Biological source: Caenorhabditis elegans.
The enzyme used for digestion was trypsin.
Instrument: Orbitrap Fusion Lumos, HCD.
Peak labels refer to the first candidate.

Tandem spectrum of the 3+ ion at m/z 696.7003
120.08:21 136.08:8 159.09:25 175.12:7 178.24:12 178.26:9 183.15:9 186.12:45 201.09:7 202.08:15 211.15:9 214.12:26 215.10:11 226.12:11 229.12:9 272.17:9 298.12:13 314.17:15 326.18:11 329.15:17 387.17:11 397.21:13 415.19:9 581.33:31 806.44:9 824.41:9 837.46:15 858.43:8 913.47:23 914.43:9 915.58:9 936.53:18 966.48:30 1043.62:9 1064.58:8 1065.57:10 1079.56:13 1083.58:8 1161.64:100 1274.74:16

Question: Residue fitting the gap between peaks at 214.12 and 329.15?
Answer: Here the gap is 115.03, a match for aspartate (D) with its residue mass of 115.03.

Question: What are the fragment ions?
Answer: [(159.09, "W immonium"), (175.12, "y(1)"), (183.15, "internal-LP-CO"), (186.12, "a(2)"), (201.09, "internal-AE"), (211.15, "internal-LP"), (214.12, "b(2)"), (215.10, "internal-VD"), (226.12, "internal-PQ"), (229.12, "internal-DI"), (272.17, "y(2)"), (314.17, "internal-VDV"), (329.15, "b(3)"), (387.17, "internal-AEW"), (415.19, "internal-DVAE"), (581.33, "y(10)++"), (837.46, "y(7)"), (936.53, "y(8)"), (1064.58, "y(9)"), (1161.64, "y(10)"), (1274.74, "y(11)")]

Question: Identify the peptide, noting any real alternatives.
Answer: NVDVAEWLPQVDILSHPR
Confidence in the match: firm, 99%
Could also be: -